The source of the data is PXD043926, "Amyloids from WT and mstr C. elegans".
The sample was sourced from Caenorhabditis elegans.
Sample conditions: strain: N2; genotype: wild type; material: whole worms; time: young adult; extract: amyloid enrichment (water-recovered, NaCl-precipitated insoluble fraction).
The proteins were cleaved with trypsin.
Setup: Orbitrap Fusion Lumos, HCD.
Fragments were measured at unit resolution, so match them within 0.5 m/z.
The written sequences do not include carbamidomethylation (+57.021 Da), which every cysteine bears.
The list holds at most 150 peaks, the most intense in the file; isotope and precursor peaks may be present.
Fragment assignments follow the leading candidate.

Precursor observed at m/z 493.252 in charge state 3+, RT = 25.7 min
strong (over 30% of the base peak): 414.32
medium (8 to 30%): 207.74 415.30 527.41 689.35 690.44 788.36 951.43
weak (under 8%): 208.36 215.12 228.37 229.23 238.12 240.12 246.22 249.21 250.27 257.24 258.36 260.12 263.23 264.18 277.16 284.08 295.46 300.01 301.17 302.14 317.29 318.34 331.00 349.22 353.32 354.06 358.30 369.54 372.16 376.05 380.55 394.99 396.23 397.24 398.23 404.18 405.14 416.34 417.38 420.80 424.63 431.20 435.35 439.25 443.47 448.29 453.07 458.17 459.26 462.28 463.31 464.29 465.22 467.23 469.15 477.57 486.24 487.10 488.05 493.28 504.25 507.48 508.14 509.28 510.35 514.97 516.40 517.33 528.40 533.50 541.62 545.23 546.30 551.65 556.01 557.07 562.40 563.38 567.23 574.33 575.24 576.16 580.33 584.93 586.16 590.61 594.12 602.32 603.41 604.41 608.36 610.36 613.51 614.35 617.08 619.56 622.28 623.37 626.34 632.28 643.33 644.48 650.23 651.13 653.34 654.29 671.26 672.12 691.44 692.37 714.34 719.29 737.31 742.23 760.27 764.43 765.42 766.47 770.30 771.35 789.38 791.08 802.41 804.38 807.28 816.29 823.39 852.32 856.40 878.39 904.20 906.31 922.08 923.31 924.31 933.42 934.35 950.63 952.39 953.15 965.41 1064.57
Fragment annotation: 246.22 is y2; 317.29 is y3; 414.32 is y4; 207.74 is y4^2; 527.41 is y5; 690.44 is y6; 301.17 is b3; 689.35 is b6; 788.36 is b7; 951.43 is b8; 397.24 is y4-NH3; 671.26 is b6-H2O; 770.30 is b7-H2O; 933.42 is b8-H2O; 398.23 is y4-NH3 13C; 415.30 is y4 13C; 528.40 is y5 13C; 672.12 is b6-H2O 13C; 691.44 is y6 13C; 771.35 is b7-H2O 13C; 934.35 is b8-H2O 13C; 952.39 is b8 13C
Peptide call: GKDWSDVYLPAAR
Confidence: 0.99
Formula: C67H100N18O20
Monoisotopic mass: 1476.7361 Da
Explained intensity: 64%
Order not shown by the fragments: G1-D3, W4-D6, A12-R13